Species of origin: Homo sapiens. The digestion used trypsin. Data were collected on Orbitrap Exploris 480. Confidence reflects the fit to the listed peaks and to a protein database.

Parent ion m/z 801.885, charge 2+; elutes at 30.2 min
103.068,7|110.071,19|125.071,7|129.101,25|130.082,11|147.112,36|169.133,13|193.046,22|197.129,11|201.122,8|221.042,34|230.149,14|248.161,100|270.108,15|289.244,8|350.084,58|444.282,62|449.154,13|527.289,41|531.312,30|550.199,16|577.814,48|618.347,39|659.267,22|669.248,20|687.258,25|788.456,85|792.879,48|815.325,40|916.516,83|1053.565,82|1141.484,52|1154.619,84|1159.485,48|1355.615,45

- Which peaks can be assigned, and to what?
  [(248.161, "y2"), (788.456, "y8"), (1154.619, "y11"), (916.516, "y9"), (1053.565, "y10"), (444.282, "y4"), (350.084, "b3"), (1141.484, "b11-H2O"), (577.814, "y11++"), (1159.485, "b11"), (792.879, "p-H2O++"), (1355.615, "b13"), (527.289, "y10++"), (815.325, "b7"), (618.347, "y6"), (147.112, "y1"), (221.042, "b2"), (531.312, "y5"), (129.101, "y1-H2O"), (687.258, "b6"), (659.267, "a6"), (193.046, "a2"), (669.248, "b6-H2O"), (110.071, "imm H"), (550.199, "b5"), (230.149, "y2-H2O"), (169.133, "int PV-CO"), (449.154, "b4"), (197.129, "int PV"), (201.122, "int VT")]

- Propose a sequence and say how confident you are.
  1. AC[+45.9877]EVTHQGLSSPVTK | confident, 99%

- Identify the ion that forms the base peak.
  m/z 248.161, ion y2, the last 2 residues (TK), charge 1+.

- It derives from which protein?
  Immunoglobulin kappa constant (IGKC, P01834), residues 86 to 100 (not unique: other genes encoding it, 1).

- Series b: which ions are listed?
  b2, b3, b4, b5, b6, b7, b11 and b13.